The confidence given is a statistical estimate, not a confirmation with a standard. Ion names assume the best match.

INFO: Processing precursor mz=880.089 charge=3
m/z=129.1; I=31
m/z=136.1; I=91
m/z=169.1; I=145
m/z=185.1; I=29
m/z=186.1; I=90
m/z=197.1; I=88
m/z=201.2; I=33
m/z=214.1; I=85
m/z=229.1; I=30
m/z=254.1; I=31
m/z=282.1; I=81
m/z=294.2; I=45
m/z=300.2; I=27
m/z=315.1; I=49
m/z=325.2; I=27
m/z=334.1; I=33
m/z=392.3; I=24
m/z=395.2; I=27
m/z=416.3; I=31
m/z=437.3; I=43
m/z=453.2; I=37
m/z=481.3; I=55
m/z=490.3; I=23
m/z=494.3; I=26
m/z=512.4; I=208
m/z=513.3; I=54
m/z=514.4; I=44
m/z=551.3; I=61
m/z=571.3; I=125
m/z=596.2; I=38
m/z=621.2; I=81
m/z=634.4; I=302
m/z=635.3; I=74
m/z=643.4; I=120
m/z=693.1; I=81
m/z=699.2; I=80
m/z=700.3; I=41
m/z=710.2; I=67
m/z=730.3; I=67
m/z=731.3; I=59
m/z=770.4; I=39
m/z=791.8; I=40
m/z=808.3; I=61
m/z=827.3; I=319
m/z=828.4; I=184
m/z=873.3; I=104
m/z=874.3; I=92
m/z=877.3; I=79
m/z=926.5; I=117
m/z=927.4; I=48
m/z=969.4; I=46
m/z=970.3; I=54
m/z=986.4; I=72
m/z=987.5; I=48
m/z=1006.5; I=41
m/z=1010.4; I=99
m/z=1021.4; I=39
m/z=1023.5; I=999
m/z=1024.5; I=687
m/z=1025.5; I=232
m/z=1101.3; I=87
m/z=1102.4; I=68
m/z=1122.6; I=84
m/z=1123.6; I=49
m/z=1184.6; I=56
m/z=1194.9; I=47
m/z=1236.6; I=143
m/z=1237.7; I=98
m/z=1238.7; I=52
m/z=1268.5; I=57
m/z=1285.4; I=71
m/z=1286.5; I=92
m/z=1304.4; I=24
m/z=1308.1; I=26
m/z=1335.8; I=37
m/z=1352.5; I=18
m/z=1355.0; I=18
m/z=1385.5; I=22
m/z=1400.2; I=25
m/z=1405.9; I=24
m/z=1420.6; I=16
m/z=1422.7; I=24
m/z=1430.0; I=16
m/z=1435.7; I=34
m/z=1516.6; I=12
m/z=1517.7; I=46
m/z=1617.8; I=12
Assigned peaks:
294.2,y2
229.1,y3²⁺
571.3,y5
699.2,y6
770.4,y7
827.3,y8
926.5,y9
1023.5,y10
512.4,y10²⁺
1122.6,y11
1236.6,y12
1335.8,y13
334.1,b3
481.3,b4
596.2,b5
710.2,b6
873.3,b7
986.4,b8
1101.3,b9
1516.6,b13
808.3,b14²⁺
129.1,y1-H2O
1006.5,y10-NH3
969.4,b8-NH3
1285.4,b11-H2O
1286.5,b11-NH3
1385.5,b12-NH3
453.2,a4
136.1,imm Y
700.3,y6+i
828.4,y8+i
927.4,y9+i
987.5,b8+i
1024.5,y10+i
1102.4,b9+i
1123.6,y11+i
1237.7,y12+i
Candidate: YGLM[+15.9949]DNYLDTTVNVPVGAQGGYFK
Assignment confidence: 99%
Alternatives: none
PTMs: oxidation on M4
Molecular formula: C119H176N28O38S
Intensity explained: 60%
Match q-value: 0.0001
Precursor neutral mass: 2637.245 Da
Order not fixed by the main ion series: Y1-L3, F23-K24

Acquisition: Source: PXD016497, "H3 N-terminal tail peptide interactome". The sample under study is from Xenopus laevis. Experimental condition: material: egg extract; extract: biotinylated H3.3 N-terminal tail peptide pull-down, streptavidin beads. Cleavage enzyme: trypsin. Instrument = Orbitrap Fusion; fragmentation = HCD. Fragment masses are of low resolution, good to about 0.5 m/z.